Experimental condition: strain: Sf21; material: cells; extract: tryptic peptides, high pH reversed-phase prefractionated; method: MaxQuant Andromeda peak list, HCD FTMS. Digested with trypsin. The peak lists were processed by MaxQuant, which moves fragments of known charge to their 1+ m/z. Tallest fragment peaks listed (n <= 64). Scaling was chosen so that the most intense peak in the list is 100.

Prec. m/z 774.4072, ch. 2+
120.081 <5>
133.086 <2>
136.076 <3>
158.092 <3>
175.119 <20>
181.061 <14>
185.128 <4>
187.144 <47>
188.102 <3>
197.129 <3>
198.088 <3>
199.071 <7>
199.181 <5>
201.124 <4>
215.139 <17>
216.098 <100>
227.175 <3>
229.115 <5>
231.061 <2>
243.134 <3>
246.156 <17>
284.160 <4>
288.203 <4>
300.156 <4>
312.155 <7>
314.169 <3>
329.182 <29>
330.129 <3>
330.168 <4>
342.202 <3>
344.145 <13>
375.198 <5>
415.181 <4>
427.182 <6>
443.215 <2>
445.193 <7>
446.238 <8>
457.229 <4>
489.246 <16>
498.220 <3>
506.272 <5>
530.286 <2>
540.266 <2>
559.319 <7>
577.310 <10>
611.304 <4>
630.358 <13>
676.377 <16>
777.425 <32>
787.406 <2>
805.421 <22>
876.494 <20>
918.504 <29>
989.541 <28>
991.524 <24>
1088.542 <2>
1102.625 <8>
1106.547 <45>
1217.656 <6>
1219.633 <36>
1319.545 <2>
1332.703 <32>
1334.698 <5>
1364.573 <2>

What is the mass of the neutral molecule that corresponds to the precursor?
1546.800 Da, found by subtracting 1.00728 from the m/z and multiplying the difference by 2.

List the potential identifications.
SQLLDDVFALAEAR - 99%

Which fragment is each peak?
y1 (175.12), y2 (246.16), y3 (375.20), y4 (446.24), y5 (559.32), y6 (630.36), y7 (777.43), y8 (876.49), y9 (991.52), y10 (1106.55), y11 (1219.63), b2 (216.10), b3 (329.18), y1-NH3 (158.09), y10-H2O (1088.54), b2-H2O (198.09), b2-NH3 (199.07), b3-NH3 (312.16), b5-NH3 (540.27), a2 (188.10), internal AL (185.13), internal LL-CO (199.18), internal LL (227.18), internal DD (231.06), internal LAE (314.17), internal DDV (330.13), internal LLD (342.20), internal LDD (344.15), internal LDDV (443.22), internal LLDD (457.23), immonium F (120.08)